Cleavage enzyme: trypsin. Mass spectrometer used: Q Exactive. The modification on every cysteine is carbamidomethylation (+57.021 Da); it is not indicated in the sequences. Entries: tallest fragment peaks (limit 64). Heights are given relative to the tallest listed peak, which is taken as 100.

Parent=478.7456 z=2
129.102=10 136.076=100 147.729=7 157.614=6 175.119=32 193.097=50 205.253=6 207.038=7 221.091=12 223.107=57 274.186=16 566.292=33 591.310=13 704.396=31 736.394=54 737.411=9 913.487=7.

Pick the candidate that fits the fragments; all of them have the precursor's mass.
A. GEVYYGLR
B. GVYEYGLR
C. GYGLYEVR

Answer: C

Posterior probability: 98%
Fragment annotation: immonium Y 136.076, y6 736.394, a2 193.097, y4 566.292, y1 175.119, y2 274.186, b2 221.091